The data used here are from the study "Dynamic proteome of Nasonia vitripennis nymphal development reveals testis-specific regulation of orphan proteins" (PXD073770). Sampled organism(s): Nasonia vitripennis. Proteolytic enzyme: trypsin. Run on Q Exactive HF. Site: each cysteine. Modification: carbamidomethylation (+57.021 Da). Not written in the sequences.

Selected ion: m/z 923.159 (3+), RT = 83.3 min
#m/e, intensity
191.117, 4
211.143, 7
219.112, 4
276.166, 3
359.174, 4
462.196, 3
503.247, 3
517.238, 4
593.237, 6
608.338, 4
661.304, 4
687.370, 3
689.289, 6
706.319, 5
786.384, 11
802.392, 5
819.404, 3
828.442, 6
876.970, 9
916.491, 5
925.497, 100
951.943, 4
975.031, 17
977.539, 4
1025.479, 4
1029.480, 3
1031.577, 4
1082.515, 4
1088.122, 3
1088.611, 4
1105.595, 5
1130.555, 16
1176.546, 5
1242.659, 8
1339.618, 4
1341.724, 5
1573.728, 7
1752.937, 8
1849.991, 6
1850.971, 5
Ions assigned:
191.117: a2
219.112: b2
359.174: internal NML
462.196: b4
593.237: b5
689.289: b6-17
706.319: b6
819.404: b7
828.442: y15^2
876.970: y16^2
916.491: y17-18^2
925.497: y17^2
975.031: y18^2
977.539: y8
1031.577: y19^2
1088.122: y20^2
1105.595: y9
1242.659: y10
1341.724: y11
1752.937: y16
1849.991: y17
Potential peptides:
- AFENMLIVPPGSGIVHQVNLEYLAR (very high)
Mods: none
Molecular formula: C126H199N33O35S
Theoretical neutral mass: 2766.4527 Da
Explained intensity: 68%
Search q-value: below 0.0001
From protein: Cytoplasmic aconitate hydratase (A0A7M7TAC9)
Taxon: Nasonia vitripennis
Neutral mass: 2766.455 Da
Residues the ladder does not order: A1-F2, E3-N4, G11-I14, V18-R25